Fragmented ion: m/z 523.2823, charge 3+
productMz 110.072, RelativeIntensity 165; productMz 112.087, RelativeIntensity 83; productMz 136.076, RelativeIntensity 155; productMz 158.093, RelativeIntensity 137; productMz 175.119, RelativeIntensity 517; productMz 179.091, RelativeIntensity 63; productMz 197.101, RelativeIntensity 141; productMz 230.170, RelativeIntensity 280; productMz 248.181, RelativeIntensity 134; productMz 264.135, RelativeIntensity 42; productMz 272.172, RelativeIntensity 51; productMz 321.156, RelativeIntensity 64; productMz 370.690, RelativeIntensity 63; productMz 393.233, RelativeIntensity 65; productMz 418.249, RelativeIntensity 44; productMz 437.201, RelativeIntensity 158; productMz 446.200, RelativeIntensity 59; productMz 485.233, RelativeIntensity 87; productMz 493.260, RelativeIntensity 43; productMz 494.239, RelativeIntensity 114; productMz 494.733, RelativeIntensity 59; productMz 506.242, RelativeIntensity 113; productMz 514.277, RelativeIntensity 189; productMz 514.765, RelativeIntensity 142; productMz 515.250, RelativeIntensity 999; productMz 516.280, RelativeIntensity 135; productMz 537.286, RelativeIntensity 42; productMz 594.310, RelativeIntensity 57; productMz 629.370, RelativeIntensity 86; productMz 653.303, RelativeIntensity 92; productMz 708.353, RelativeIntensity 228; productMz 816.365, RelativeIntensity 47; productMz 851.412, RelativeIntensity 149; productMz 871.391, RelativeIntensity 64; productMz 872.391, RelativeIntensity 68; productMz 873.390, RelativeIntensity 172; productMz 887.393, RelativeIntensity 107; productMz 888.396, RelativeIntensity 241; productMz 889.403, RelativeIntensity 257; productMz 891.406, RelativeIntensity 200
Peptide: [TMT6plex]-HC[Carbamidomethyl]VNAQGQVAVR (prob. 90%)
Formula: C62[13C]4H111N22[15N]O19S
Monoisotopic mass: 1566.8252 Da
Matched intensity: 23%
Taxon: Rattus norvegicus
Peak labels:
110.072: H immonium
112.087: R-NH3 immonium
158.093: y1-NH3+
175.119: y1+
230.170: intact tag
264.135: b2++
370.690: b4++
629.370: y6+

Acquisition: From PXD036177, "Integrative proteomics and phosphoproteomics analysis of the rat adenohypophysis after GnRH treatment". In terms of species, the sample is from Rattus norvegicus. Conditions of this sample: material: adenohypophysis; multiplexed conditions: negative control and GnRH (gonadorelin) treated. Cleaved with trypsin. Which instrument and fragmentation? Q Exactive HF and HCD.